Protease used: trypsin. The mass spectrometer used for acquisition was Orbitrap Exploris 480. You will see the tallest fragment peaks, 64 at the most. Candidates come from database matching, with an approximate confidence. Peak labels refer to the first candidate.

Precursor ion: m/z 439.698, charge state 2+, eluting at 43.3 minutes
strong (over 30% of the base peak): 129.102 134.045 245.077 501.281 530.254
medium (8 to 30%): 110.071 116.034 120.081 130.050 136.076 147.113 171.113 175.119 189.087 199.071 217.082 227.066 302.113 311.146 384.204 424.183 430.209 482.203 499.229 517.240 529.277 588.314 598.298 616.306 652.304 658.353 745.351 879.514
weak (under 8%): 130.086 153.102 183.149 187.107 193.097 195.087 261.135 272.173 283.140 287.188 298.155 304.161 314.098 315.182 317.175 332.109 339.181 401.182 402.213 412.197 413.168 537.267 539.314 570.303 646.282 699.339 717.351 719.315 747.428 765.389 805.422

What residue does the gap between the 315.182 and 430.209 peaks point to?
The spacing of 115.027 matches aspartate (D), whose residue mass is 115.027.

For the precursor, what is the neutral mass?
877.381 Da; that is (m/z − 1.00728) times 2.

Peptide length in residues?
Residues: 7.

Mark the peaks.
116.034,y1-H2O
134.045,y1
245.077,y2-H2O
287.188,a2
298.155,b2-NH3
315.182,b2
332.109,y3-H2O
401.182,internal WDV
402.213,a3
412.197,b3-H2O
430.209,b3
501.281,a4
529.277,b4
588.314,a5
598.298,b5-H2O
616.306,b5
717.351,a6
745.351,b6

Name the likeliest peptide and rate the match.
KWDVSED [98%]

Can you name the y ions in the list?
y1.

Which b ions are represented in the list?
b2, b3, b4, b5 and b6.

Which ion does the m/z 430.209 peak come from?
m/z 430.209 is assigned as b3, that is, the first 3 residues (KWD), charge 1+.

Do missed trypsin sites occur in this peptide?
The chain stayed uncut after K1, which makes 1.